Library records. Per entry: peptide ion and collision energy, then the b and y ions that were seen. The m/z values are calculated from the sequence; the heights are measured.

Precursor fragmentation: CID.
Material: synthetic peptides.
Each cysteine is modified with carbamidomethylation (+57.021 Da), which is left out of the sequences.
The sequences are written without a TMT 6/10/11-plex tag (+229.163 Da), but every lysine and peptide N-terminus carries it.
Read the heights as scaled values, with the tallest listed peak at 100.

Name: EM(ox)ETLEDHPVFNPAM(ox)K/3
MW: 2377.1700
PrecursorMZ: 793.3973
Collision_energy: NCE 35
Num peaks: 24
346.204 6 y4^2
376.276 18 y1
523.311 6 y2
574.820 47 y8^2
615.779 41 b8^2
635.291 12 b3
643.350 18 y9^2
664.306 12 b9^2
691.401 71 y4
700.863 24 y10^2
713.840 59 b10^2
765.385 12 y11^2
805.444 29 y5
844.395 100 b12^2
872.451 6 y13^2
928.440 6 b14^2
952.512 41 y6
978.465 24 b6
1001.958 6 b15^2
1010.490 6 y15^2
1051.581 6 y7
1093.492 47 b7
1148.634 35 y8
1230.551 41 b8

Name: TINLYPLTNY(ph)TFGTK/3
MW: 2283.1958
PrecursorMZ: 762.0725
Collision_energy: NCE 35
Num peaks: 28
331.218 2 b1
376.276 29 y1
391.734 1 y5^2
444.302 3 b2
477.323 10 y2
513.249 2 y6^2
534.345 39 y3
558.345 4 b3
570.270 8 y7^2
620.794 18 y8^2
671.429 13 b4
677.336 5 y9^2
681.413 22 y4
725.863 79 y10^2
782.461 20 y5
807.394 6 y11^2
834.492 100 b5
863.936 2 y12^2
920.958 2 y13^2
931.545 2 b6
977.500 1 y14^2
1025.491 7 y6
1044.629 20 b7
1139.534 5 y7
1145.677 7 b8
1240.581 2 y8
1259.720 1 b9
1502.749 1 b10

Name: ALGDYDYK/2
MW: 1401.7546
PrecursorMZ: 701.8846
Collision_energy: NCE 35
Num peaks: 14
301.207 14 b1
376.276 8 y1
414.291 11 b2
471.313 3 b3
539.339 100 y2
586.340 58 b4
654.366 7 y3
749.403 4 b5
817.429 52 y4
864.430 95 b6
932.456 5 y5
989.478 22 y6
1027.493 8 b7
1102.562 17 y7